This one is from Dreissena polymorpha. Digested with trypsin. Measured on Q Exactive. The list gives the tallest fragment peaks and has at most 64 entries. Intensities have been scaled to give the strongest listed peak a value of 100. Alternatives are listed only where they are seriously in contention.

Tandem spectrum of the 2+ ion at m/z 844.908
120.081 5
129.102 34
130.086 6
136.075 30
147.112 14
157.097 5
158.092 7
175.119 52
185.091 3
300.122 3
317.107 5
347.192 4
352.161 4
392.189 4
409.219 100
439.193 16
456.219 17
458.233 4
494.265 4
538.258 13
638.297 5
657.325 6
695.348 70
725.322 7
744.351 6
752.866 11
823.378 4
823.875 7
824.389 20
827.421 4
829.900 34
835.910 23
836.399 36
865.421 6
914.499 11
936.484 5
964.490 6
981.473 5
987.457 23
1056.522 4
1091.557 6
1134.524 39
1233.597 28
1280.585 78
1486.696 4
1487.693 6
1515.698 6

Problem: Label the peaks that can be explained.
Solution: y1 +R 175.119; y3 +YA 409.219; y5 +ND 638.297; y6 +S 725.322; y7 +V 824.389; y8 +Y 987.457; y9 +F 1134.524; y10 +V 1233.597; y11 2+ +R 695.348; y12 2+ +D 752.866; b2 +SP 185.091; b3 +D 300.122; b4 +R 456.219; b7 +VFY 865.421; b8 +V 964.490; b11 +SND 1280.585; y1-NH3 158.092; y3-NH3 392.189; y12-H2O 1486.696; y12-NH3 1487.693; y12-NH3 2+ 744.351; b4-NH3 439.193; b5-NH3 538.258; a2 157.097; prec-H2O 2+ 835.910; prec-NH3 2+ 836.399; immonium F 120.081; immonium Y 136.075

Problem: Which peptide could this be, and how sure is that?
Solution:
1) SPDRVFYVSNDYAR (almost certain, 99%)

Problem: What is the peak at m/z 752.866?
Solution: m/z 752.866 is due to y12 2+, that is, the last 12 residues (DRVFYVSNDYAR), charge 2+.

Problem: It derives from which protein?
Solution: Phosphatidylinositol-glycan-specific phospholipase D (DPMN_177083, A0A9D4E841), residues 395 to 408.

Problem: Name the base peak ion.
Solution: Peak m/z 409.219 -> y3: the last 3 residues (YAR), charge 1+.